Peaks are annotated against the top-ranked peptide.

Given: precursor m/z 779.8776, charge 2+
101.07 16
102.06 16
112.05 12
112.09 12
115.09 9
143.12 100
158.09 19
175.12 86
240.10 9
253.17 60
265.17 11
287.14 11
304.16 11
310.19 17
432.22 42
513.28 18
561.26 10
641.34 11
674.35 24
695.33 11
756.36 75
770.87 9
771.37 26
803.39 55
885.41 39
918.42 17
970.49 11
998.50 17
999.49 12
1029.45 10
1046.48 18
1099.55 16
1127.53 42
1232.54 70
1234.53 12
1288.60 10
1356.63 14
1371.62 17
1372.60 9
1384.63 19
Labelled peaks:
175.12 y1+ +R
304.16 y2+ +E
432.22 y3+ +Q
561.26 y4+ +E
674.35 y5+ +L
803.39 y6+ +E
918.42 y7+ +D
1046.48 y8+ +Q
1232.54 y10+ +GE
513.28 b4+
641.34 b5+ +Q
756.36 b6+ +D
885.41 b7+ +E
998.50 b8+ +L
1127.53 b9+ +E
1384.63 b11+ +QE
158.09 y1-NH3+
287.14 y2-NH3+
1029.45 y8-NH3+
1371.62 y11-NH3+
310.19 b2-NH3+
143.12 a1+
770.87 precursor-H2O++
771.37 precursor-NH3++
101.07 Q immonium
102.06 E immonium
112.09 R-NH3 immonium
ID: [+57.0215]-IRGEQDELEQER
Confidence: moderate

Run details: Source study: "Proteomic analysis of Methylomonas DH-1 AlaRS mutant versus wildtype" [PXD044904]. The biological material was derived from Methylomonas sp. Conditions of this sample: strain: DH-1; material: cells; medium: nitrate mineral salts medium with 20% methane. The digestion used trypsin. The peptide ions were fragmented by HCD; the mass spectrometer was Q Exactive Plus.